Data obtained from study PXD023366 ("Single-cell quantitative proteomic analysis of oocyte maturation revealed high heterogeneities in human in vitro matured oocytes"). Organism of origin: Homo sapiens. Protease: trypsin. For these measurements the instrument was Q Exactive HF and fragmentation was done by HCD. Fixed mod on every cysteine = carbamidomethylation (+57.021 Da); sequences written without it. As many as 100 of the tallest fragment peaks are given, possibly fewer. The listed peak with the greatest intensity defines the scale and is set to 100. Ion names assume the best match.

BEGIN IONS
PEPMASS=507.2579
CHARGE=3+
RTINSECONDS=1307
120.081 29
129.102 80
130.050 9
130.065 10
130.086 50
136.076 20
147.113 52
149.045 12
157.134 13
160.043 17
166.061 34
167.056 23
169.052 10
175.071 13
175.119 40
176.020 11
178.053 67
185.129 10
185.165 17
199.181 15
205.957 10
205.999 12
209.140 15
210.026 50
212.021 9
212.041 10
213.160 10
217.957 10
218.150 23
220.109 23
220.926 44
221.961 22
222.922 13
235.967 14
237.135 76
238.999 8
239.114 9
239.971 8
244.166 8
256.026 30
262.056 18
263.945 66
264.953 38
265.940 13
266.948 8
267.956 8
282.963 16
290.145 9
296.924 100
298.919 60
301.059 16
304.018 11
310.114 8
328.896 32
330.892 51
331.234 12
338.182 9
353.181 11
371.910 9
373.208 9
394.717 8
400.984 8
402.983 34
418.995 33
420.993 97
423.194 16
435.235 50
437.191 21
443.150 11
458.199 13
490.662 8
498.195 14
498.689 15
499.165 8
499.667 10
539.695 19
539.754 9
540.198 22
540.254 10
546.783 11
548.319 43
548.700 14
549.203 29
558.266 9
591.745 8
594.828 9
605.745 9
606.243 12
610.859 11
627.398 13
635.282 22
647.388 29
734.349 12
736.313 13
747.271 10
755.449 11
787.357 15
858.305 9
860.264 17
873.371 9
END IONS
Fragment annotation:
175.119,y(1) +R
338.182,y(2) +Y
435.235,y(3) +P
548.319,y(4) +L
647.388,y(5) +V
594.828,y(9)²⁺
736.313,b(6)
873.371,b(7) +H
437.191,b(7)²⁺
175.071,a(2)
120.081,imm F
136.076,imm Y
Assignment: DSEKEFHVLPYR (90%)
Formula: C69H102N18O21; Precursor error: +3.4 ppm; Matched intensity: 13%; Bond coverage: 7 of 11; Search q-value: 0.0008; Taxon: Homo sapiens; Observed mass: 1518.752 Da; Order taken from the database: D1-E3, K4-F6